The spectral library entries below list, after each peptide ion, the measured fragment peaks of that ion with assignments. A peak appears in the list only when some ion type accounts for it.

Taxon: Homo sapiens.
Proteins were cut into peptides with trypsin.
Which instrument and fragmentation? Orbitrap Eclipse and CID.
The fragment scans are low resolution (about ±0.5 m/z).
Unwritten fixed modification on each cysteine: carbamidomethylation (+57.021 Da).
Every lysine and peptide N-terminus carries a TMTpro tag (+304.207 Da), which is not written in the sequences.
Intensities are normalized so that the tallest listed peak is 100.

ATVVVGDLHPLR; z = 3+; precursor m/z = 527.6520
175.15 10 y1+
261.68 9 y4++
318.25 22 y5++
376.03 9 y6++
385.30 81 y3+
404.21 16 y7++
453.87 45 y8++
477.33 9 b2+
503.27 10 y9++
522.38 25 y4+
576.41 68 b3+
598.88 44 b9++
635.43 21 y5+
675.46 100 b4+
703.99 40 b11++
750.45 21 y6+
774.49 10 b5+
807.50 77 y7+
906.52 37 y8+
946.67 29 b7+
1059.69 16 b8+
Assignment confidence: 99%

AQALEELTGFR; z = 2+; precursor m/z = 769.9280
376.27 45 b1+
504.37 46 b2+
575.35 54 b3+
593.38 65 y5+
688.45 53 b4+
722.42 90 y6+
761.06 71 parent-H2O++
817.51 94 b5+
946.56 100 b6+
964.60 39 y8+
1035.62 72 y9+
1160.69 36 b8+
1163.59 98 y10+
Assignment confidence: 99%